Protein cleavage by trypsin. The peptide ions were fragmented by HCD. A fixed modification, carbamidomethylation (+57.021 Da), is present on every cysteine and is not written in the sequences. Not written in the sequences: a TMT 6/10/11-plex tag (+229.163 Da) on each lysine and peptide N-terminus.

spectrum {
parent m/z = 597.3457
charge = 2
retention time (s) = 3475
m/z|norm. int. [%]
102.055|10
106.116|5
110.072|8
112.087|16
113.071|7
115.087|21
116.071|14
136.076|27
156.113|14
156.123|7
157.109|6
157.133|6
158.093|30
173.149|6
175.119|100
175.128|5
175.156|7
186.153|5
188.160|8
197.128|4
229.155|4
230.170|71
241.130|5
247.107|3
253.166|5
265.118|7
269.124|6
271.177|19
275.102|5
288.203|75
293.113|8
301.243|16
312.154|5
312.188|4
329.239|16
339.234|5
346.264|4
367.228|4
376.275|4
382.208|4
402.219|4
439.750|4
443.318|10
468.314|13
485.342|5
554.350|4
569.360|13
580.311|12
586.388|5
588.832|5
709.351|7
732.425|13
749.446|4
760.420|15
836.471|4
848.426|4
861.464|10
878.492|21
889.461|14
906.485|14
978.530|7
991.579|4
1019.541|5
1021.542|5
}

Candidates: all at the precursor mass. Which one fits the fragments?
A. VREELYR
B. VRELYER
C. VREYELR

Answer C: VREYELR. Count the b and y ions that match: 5 for A, 5 for B and 7 for C.

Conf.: confident
Identified fragments:
102.055,imm(E)
112.087,imm(R-NH3)
136.076,imm(Y)
157.109,y1-H2O
158.093,y1-NH3
175.119,y1
230.170,intact tag
265.118,internal EY-CO
271.177,y2-NH3
275.102,internal EY-H2O
288.203,y2
293.113,internal EY
301.243,a1
329.239,b1
468.314,b2-NH3
485.342,b2
580.311,y4
586.388,a3
588.832,p-NH3²⁺
709.351,y5
760.420,b4-NH3
848.426,y6-NH3
878.492,a5
889.461,b5-NH3
906.485,b5